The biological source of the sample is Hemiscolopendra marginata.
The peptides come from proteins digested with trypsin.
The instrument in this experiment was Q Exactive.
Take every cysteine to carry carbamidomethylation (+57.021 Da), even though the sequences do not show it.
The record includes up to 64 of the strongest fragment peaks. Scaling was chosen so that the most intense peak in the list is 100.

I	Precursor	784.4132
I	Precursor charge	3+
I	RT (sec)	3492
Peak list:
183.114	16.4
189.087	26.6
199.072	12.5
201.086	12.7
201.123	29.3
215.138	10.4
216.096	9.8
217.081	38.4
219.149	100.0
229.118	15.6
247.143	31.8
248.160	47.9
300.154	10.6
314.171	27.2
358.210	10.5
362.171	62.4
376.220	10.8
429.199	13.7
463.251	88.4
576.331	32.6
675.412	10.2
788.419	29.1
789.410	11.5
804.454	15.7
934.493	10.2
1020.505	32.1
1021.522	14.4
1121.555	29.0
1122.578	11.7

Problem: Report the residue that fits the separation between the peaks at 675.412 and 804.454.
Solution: The gap amounts to 129.042; the matching residue is glutamate (E) at residue mass 129.043.

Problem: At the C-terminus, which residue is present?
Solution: Lysine (K)

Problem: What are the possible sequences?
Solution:
#1 FVDLAEIISELTSEEVISQTK (99%)

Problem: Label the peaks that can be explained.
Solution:
int IS-H2O 183.114
int TS 189.087
int SE-H2O 199.072
int AE 201.086
int IS 201.123
int LT 215.138
int SQ 216.096
int SE 217.081
a_2 219.149
int DL 229.118
b_2 247.143
y_2 248.160
int DLA 300.154
int LAE 314.171
y_3-H2O 358.210
b_3 362.171
y_3 376.220
int DLAE 429.199
y_4 463.251
y_5 576.331
y_6 675.412
b_7 788.419
y_7 804.454
y_9 1020.505
y_10 1121.555

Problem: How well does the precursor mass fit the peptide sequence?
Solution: The calculated m/z comes out at 784.4125, for an error of +0.9 ppm.

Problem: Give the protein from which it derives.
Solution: Scol-GGT (A0A646QER6), residues 338 to 358; it is shared, with other genes numbering 1.

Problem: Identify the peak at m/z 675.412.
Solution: The peak at m/z 675.412 is y_6: the last 6 residues (VISQTK), charge 1+.